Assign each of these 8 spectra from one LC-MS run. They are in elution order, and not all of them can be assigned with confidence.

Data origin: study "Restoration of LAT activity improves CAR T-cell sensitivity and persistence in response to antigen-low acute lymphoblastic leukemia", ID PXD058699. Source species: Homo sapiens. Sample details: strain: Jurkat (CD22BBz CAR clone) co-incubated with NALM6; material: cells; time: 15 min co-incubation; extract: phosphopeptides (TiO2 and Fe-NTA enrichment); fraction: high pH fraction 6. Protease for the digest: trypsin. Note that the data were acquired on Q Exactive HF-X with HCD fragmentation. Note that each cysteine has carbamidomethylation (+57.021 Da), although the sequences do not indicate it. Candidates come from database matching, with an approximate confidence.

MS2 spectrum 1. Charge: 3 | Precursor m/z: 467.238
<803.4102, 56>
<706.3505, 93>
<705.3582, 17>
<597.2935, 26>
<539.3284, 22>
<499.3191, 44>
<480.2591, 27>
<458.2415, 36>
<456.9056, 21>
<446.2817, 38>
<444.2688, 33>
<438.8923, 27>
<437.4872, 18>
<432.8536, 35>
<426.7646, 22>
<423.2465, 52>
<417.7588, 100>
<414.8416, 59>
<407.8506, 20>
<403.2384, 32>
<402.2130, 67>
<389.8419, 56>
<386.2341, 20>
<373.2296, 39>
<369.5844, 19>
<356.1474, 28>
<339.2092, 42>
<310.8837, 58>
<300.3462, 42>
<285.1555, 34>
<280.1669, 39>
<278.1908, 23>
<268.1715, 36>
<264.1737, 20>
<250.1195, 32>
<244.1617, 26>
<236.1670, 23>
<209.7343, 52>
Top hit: SK(+4)S(ph)PLPPEEEAK(+4)
Est. probability: 50%
Runners-up: S(ph)K(+4)SPLPPEEEAK(+4) - 15%
Positional isomers that this scan does not fully resolve.
Peak annotations under the best match: 480.2591 y4+, 706.3505 y6+, 803.4102 y7+, 402.2130 y7++, 597.2935 b5+, 386.2341 b4-H3PO4+, 499.3191 b5-H3PO4+, 356.1474 int(PEE)

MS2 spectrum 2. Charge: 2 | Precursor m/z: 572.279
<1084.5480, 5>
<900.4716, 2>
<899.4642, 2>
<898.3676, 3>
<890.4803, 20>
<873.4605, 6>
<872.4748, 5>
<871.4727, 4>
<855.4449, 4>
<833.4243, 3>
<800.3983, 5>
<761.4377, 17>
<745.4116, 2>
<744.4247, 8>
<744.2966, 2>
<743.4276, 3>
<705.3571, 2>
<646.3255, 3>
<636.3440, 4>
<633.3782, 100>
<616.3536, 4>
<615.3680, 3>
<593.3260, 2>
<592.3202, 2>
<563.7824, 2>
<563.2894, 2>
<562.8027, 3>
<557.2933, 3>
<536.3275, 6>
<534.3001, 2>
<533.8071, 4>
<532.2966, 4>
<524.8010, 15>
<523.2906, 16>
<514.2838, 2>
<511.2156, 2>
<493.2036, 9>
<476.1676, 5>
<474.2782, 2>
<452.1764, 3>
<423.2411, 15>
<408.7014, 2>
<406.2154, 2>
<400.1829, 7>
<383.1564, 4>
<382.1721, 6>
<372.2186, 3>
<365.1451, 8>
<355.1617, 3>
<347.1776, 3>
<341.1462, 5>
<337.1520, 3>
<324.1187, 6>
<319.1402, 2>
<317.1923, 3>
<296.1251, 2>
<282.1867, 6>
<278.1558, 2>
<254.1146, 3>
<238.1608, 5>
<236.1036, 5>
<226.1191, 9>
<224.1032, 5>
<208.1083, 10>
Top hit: VIQS(ph)PAADTR(+6)
Est. probability: 75%
Peak annotations: 282.1867 y2+, 636.3440 y6+, 705.3571 y7-H3PO4+, 833.4243 y8-H3PO4+, 523.2906 p-H3PO4++

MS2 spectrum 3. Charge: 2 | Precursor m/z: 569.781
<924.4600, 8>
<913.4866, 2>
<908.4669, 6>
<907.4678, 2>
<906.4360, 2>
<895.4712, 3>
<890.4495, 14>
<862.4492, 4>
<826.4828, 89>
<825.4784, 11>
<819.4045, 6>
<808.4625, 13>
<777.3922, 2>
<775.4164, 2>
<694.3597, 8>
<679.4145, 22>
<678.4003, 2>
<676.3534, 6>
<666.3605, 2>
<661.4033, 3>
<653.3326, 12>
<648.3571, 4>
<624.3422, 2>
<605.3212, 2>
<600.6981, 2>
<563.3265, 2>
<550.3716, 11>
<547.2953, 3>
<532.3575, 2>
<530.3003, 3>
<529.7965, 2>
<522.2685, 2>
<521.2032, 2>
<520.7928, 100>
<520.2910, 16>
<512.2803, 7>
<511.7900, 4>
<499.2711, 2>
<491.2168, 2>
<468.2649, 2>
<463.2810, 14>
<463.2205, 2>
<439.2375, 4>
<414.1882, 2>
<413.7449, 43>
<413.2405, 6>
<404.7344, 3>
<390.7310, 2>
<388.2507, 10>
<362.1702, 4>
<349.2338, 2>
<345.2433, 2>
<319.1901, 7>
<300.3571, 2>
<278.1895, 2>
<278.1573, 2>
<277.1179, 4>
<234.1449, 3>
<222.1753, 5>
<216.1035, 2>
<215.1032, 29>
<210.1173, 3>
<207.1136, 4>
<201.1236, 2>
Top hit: DVFER(+6)PS(ph)AK(+4)
Est. probability: 99%
Protein match: Microfibrillar-associated protein 1 (MFAP1, P55081) | Organism: Homo sapiens
Peak annotations: 222.1753 y2+, 648.3571 y5+, 777.3922 y6+, 924.4600 y7+, 215.1032 b2+, 362.1702 b3+, 491.2168 b4+, 653.3326 b5+, 388.2507 y4-H3PO4+, 550.3716 y5-H3PO4+, 679.4145 y6-H3PO4+, 826.4828 y7-H3PO4+, 906.4360 y7-H2O+, 413.7449 y7-H3PO4++, 463.2810 y8-H3PO4++, 819.4045 b7-H3PO4+, 890.4495 b8-H3PO4+, 463.2205 a4+, 520.7928 p-H3PO4++, 277.1179 int(FE), 439.2375 int(FER(+6))

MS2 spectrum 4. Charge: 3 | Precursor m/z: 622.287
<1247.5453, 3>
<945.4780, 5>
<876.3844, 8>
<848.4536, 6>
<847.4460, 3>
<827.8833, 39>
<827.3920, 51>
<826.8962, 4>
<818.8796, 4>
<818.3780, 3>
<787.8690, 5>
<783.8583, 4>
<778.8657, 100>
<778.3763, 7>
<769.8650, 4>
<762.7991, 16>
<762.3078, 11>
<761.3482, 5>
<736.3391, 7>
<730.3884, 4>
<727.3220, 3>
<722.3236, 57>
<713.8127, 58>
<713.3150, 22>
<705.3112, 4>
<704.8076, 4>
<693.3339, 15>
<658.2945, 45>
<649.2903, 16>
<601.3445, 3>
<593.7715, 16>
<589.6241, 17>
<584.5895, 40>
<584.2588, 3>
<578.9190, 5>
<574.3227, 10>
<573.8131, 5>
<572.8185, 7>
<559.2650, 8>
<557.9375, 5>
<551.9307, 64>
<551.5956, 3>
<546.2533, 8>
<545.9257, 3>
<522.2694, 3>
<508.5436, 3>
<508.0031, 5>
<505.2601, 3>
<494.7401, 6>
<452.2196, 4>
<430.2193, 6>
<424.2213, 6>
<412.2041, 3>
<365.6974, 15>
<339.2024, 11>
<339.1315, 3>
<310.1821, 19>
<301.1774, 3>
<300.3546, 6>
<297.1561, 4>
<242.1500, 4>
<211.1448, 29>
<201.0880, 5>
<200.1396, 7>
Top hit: LPLQES(ph)EEEER(+6)EER(+6)
Est. probability: 99%
Protein match: Nuclear autoantigen Sp-100 (SP100, P23497) | Organism: Homo sapiens
Peak annotations: 310.1821 y2+, 601.3445 y4+, 301.1774 y4++, 730.3884 y5+, 365.6974 y5++, 430.2193 y6++, 494.7401 y7++, 559.2650 y8++, 876.3844 y13++, 584.5895 y13+++, 211.1448 b2+, 713.8127 b11++, 593.7715 y9-H3PO4++, 658.2945 y10-H3PO4++, 722.3236 y11-H3PO4++, 762.3078 y11-H2O++, 762.7991 y11-NH3++, 778.8657 y12-H3PO4++, 827.3920 y13-H3PO4++, 704.8076 b11-H2O++, 589.6241 p-H3PO4+++, 242.1500 int(LQ), 339.2024 int(PLQ), 705.3112 b11-H2O++ isotope

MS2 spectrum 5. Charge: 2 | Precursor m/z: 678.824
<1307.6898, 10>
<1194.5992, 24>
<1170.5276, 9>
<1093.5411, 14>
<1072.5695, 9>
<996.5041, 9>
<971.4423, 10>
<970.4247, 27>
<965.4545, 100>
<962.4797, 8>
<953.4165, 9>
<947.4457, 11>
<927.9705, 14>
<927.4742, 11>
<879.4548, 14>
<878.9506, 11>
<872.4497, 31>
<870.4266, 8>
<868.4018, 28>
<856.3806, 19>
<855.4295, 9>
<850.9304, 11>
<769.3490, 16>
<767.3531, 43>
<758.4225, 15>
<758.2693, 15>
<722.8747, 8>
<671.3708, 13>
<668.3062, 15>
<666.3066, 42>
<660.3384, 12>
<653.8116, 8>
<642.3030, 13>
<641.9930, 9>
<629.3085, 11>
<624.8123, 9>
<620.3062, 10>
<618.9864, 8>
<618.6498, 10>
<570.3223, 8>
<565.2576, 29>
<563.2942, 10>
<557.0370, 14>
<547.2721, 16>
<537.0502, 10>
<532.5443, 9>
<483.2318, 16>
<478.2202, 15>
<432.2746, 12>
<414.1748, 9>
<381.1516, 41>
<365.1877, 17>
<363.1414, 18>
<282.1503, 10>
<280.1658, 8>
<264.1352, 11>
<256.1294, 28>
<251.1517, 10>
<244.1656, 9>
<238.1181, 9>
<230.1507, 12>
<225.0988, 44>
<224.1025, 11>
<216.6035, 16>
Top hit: VSSLNSTGSLS(ph)PK
Est. probability: 85%
Runners-up: VSSLNSTGS(ph)LSPK - 15%
Positional isomers that this scan does not fully resolve.
Protein match: Epidermal growth factor receptor substrate 15-like 1 (EPS15L1, Q9UBC2) | Organism: Homo sapiens
Peak annotations under the best match: 244.1656 y2+, 668.3062 y6+, 769.3490 y7+, 856.3806 y8+, 970.4247 y9+, 570.3223 y6-H3PO4+, 671.3708 y7-H3PO4+, 872.4497 y9-H3PO4+, 1072.5695 y11-H3PO4+, 256.1294 b3-H2O+

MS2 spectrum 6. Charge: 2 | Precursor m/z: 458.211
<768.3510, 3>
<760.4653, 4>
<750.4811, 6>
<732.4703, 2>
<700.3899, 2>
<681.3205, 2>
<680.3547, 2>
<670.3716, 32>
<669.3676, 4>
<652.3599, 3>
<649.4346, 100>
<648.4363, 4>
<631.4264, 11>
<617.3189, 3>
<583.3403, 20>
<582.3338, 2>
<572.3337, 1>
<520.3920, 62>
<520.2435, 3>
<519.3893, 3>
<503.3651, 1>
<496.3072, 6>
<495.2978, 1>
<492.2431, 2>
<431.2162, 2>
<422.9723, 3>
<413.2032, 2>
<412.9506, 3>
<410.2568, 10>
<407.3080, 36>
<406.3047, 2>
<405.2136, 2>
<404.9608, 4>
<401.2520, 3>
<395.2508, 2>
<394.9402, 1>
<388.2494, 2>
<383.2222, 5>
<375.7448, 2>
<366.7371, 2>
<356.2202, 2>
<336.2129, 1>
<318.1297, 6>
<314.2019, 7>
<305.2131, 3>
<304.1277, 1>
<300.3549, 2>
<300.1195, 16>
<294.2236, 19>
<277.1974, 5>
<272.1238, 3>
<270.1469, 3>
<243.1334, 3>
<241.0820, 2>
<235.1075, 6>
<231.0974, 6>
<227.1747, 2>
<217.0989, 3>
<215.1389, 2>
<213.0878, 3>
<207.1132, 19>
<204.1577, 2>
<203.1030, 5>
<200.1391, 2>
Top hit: FSSLS(ph)YK(+4)
Est. probability: 90%
Runners-up: FSS(ph)LSYK(+4) - 10%
Positional isomers that this scan does not fully resolve.
Protein match: Phosphoprotein associated with glycosphingolipid-enriched microdomains 1 (PAG1, Q9NWQ8) | Organism: Homo sapiens
Peak annotations under the best match: 314.2019 y2+, 681.3205 y5+, 768.3510 y6+, 235.1075 b2+, 383.2222 y3-H3PO4+, 496.3072 y4-H3PO4+, 583.3403 y5-H3PO4+, 670.3716 y6-H3PO4+, 217.0989 b2-H2O+, 304.1277 b3-H2O+, 207.1132 a2+

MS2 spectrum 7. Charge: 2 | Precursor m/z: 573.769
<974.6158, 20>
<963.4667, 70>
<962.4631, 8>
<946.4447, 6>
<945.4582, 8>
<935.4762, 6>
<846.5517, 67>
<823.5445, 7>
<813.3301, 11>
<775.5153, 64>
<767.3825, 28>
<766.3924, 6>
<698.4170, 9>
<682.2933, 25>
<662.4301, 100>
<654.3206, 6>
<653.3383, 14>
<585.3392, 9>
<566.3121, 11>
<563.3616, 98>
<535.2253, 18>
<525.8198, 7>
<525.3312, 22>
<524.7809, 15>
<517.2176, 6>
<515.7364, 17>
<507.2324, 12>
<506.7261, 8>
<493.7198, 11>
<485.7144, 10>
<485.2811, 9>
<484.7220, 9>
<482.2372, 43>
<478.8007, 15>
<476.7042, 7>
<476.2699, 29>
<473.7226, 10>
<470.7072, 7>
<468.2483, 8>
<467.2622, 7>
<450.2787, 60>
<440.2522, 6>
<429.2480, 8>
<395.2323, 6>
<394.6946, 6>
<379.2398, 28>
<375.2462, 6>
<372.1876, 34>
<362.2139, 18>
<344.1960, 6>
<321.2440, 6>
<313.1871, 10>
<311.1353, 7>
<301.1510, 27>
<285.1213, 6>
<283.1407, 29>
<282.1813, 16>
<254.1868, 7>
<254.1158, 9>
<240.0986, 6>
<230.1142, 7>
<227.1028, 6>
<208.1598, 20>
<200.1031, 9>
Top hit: LS(ph)VNSHFMK(+4)
Est. probability: 85%
Protein match: Acyl carrier protein, mitochondrial (NDUFAB1, O14561) | Organism: Homo sapiens
Peak annotations: 282.1813 y2+, 429.2480 y3+, 566.3121 y4+, 653.3383 y5+, 767.3825 y6+, 517.2176 y8++, 935.4762 y8-H3PO4+, 468.2483 y8-H3PO4++, 524.7809 p-H3PO4++

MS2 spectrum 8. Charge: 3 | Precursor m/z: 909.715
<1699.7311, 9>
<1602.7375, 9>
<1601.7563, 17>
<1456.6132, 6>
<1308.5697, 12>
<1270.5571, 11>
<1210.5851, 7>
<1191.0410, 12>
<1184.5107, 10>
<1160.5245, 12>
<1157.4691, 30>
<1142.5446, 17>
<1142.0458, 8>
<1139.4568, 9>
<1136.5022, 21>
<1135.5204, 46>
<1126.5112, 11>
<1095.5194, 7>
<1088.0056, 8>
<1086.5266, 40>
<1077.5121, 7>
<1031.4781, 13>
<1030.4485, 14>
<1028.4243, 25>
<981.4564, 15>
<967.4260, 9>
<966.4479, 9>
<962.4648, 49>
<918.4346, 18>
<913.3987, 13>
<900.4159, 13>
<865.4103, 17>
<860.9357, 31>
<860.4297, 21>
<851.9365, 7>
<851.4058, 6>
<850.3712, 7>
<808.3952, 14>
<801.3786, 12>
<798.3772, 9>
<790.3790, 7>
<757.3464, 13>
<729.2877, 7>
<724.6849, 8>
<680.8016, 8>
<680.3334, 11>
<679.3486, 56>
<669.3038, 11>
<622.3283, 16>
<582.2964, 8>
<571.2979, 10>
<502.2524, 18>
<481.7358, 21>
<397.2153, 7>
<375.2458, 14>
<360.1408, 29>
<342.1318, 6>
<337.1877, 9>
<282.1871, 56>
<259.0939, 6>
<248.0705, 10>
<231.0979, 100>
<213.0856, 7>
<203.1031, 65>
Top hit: TEEPLGS(ph)PHPSGTVES(ph)PGEGPQDTR(+6)
Est. probability: 98%
Protein match: Zinc finger protein 446 (ZNF446, Q9NWS9) | Organism: Homo sapiens
Peak annotations: 282.1871 y2+, 397.2153 y3+, 622.3283 y5+, 679.3486 y6+, 808.3952 y7+, 865.4103 y8+, 962.4648 y9+, 481.7358 y9++, 1699.7311 y16+, 850.3712 y16++, 967.4260 y18++, 1184.5107 y22++, 231.0979 b2+, 360.1408 b3+, 1028.4243 b9+, 790.3790 y7-H2O+, 1031.4781 y10-H3PO4+, 1160.5245 y11-H3PO4+, 1601.7563 y16-H3PO4+, 801.3786 y16-H3PO4++, 918.4346 y18-H3PO4++, 1030.4485 y20-H3PO4++, 1135.5204 y22-H3PO4++, 213.0856 b2-H2O+, 342.1318 b3-H2O+, 203.1031 a2+, 259.0939 int(EE)